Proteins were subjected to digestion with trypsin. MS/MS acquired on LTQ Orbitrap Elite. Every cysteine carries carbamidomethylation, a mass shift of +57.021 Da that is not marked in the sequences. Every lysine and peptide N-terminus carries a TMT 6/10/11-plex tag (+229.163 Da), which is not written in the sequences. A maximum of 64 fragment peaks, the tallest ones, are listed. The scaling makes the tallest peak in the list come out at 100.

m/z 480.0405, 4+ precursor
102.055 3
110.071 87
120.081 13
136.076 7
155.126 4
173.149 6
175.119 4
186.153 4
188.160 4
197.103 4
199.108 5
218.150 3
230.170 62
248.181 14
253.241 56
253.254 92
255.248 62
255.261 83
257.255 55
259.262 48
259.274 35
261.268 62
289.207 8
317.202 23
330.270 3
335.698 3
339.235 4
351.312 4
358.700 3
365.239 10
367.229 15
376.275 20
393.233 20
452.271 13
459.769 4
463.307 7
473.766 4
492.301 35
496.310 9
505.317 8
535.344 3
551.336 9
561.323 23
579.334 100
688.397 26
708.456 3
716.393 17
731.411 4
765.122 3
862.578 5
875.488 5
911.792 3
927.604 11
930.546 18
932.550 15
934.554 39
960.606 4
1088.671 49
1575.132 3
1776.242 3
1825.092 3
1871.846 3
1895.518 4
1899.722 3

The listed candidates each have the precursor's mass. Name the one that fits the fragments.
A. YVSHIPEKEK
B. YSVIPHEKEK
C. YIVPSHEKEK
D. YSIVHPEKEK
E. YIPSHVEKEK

A

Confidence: secure
Assignments: E immonium 102.055, H immonium 110.071, Y immonium 136.076, cleaved tag 230.170, b4²⁺ 358.700, a1 365.239, y1 376.275, b1 393.233, b2 492.301, y4²⁺ 496.310, y2 505.317, a3 551.336, b3-H2O 561.323, b3 579.334, a4 688.397, b4 716.393, y3 862.578, y5 1088.671